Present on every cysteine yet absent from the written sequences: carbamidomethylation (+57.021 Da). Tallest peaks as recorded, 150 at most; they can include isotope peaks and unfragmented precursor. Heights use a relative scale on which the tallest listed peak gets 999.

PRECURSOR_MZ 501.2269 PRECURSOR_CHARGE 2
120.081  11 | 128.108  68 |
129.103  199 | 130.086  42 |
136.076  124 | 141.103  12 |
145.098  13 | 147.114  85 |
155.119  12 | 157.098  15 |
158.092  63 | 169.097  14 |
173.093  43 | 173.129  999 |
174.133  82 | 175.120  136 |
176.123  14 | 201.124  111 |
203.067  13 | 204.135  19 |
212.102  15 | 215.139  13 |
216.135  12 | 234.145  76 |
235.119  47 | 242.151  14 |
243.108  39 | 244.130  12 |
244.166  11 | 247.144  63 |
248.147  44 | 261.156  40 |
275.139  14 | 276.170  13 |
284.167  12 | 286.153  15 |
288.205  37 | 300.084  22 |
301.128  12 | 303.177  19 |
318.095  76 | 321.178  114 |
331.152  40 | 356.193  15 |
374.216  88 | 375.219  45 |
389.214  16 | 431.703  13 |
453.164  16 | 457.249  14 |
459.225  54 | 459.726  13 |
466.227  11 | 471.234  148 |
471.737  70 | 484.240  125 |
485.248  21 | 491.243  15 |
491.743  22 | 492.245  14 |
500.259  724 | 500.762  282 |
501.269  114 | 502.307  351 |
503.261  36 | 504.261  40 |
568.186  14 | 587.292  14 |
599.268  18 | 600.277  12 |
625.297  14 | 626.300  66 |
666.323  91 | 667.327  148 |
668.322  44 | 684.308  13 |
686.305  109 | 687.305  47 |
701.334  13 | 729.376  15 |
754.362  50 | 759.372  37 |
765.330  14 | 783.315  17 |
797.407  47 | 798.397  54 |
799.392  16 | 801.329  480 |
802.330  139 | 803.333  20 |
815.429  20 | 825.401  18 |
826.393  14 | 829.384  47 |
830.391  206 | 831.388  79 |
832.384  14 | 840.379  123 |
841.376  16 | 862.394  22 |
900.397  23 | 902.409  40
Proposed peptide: TVDSDYSSK [almost certain]
Mods: none
Molecular formula: C41H64N10O19
Precursor mass error: +4.3 ppm
Matched intensity: 42%
Neutral mass: 1000.439 Da
Peptide ends: one end was not made by the enzyme
Assignments: y1-H2O (129.103), y1-NH3 (130.086), immonium Y (136.076), y1 (147.114), a2 (173.129), a2 isotope (174.133), b2 (201.124), int DS (203.067), y2-H2O (216.135), y2 (234.145), int DSD-H2O (300.084), int DSD (318.095), y3 (321.178), int SDYS (453.164), y4-H2O (466.227), y4 (484.240), y4 isotope (485.248), y5 (599.268), y5 isotope (600.277), y6 (686.305), y6 isotope (687.305), y7-H2O (783.315), y7 (801.329), y7 isotope (802.330), y7 2nd isotope (803.333), y8 (900.397)

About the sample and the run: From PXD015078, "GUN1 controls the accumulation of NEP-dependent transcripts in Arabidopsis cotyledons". The sample comes from Arabidopsis thaliana. Sample details: strain: Col-0; genotype: wild type; material: seedlings (cotyledons); treatment: lincomycin; time: 6 days after sowing; extract: soluble protein fraction. Proteolytic enzyme: trypsin. Which instrument? Q Exactive.